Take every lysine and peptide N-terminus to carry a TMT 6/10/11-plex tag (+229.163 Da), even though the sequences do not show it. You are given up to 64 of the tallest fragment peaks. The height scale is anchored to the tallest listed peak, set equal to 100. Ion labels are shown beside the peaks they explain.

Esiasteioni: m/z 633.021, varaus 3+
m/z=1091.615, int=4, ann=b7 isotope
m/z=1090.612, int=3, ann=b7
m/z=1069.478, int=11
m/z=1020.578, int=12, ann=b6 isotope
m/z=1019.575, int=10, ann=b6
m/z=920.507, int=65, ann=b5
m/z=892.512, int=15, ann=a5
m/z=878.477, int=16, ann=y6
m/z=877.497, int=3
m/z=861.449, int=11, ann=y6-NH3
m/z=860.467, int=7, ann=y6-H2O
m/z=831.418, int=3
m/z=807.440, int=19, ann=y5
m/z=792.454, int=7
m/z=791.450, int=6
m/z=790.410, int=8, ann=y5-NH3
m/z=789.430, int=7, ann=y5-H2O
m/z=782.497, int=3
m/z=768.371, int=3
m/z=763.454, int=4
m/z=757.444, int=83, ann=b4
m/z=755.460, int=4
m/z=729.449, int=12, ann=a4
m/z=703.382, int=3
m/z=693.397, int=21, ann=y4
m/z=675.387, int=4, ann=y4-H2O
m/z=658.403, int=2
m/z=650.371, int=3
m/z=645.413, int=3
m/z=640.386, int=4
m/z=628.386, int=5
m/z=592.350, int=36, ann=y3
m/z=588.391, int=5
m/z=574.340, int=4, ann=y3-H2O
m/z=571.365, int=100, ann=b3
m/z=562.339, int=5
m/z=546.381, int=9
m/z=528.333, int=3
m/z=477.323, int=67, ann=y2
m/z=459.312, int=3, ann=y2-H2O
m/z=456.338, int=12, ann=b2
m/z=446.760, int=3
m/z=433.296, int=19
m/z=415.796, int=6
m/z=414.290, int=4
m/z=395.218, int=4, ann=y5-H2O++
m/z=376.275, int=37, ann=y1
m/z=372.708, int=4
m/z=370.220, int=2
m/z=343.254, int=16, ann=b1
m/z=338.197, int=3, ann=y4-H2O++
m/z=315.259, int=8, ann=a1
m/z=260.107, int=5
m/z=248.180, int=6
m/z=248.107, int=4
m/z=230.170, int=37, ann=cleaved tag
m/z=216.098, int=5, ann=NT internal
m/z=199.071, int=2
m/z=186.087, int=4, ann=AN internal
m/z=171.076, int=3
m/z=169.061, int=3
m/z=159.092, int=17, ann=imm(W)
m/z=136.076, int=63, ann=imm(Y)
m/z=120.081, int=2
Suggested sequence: ILDWYVANTDTK (confidence 99%)
Calculated mass: 1896.0399 Da; Matched intensity: 82%; Cleavages seen: 11 of 11; Measured neutral mass: 1896.041 Da; Order taken from the database: none

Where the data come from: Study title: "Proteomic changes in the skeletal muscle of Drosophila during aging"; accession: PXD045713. The sample was sourced from Drosophila melanogaster. Experimental condition: run type: fraction series; strain: w1118; material: thorax (skeletal muscle), male; mixed conditions: age 1 week and 8 weeks; fraction: 6. The protein sample was treated with trypsin for digestion. How were the spectra acquired? On Orbitrap Fusion, using HCD.